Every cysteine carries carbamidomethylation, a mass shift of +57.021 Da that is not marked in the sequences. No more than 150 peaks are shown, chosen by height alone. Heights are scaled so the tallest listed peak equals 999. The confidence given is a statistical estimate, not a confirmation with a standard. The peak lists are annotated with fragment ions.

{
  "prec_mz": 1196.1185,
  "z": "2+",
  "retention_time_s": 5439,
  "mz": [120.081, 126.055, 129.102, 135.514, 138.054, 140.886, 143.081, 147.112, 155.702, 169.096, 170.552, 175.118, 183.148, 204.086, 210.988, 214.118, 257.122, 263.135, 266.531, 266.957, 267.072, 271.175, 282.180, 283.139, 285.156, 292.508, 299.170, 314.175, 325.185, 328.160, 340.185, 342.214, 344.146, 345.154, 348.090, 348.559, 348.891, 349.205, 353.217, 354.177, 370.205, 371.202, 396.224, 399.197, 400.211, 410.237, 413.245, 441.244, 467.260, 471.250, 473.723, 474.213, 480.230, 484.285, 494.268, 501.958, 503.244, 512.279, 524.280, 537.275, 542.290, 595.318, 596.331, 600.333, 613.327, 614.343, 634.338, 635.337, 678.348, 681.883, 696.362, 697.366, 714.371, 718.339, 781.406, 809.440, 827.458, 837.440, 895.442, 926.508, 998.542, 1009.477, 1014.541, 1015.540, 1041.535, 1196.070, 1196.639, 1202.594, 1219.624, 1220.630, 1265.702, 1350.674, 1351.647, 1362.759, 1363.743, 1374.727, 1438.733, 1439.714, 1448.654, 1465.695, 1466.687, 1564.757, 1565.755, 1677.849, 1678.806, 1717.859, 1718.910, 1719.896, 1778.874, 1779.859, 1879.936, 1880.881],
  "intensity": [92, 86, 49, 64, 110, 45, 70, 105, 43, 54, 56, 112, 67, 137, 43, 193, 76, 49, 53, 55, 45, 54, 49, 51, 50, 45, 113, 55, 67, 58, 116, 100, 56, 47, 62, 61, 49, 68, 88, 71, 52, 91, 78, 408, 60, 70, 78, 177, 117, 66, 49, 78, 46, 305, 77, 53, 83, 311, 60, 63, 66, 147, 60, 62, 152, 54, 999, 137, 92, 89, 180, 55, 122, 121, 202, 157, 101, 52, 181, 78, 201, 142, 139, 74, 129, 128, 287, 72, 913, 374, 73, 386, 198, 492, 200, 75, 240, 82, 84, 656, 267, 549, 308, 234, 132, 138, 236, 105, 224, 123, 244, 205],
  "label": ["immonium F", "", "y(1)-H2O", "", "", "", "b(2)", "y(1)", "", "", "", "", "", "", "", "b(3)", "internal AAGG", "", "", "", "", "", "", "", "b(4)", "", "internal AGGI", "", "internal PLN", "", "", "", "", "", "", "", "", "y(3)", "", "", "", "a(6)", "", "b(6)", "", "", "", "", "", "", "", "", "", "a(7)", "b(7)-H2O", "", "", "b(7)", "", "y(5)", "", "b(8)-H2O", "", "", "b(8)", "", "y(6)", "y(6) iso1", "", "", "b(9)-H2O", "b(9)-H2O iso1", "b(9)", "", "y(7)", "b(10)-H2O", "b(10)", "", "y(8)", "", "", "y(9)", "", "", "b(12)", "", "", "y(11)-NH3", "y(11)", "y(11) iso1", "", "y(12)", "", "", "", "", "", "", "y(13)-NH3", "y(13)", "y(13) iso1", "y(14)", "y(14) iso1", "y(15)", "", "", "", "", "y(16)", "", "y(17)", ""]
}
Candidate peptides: {"AAAAGGITTLVDMPLNNFPSTTTK": "99%"}
Molecular formula: C104H171N27O35S
Calculated mass: 2390.2152 Da
Explained intensity: 57%
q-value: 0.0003
Taxon: Marchantia polymorpha
Observed mass: 2390.222 Da
Order taken from the database: P14-L15, S20-T21

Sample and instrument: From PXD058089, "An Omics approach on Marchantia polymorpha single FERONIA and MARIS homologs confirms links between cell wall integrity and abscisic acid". The sample was prepared from Marchantia polymorpha. The sample: run type: fraction series; material: thallus with rhizoids; pooled conditions: Tak-1, Tak-2, Mpfer-1, Mpmri-1; extract: strong cation exchange fractionation; fraction: SCX fraction 5. Digested with trypsin. Instrument and fragmentation method: Q Exactive Plus, HCD.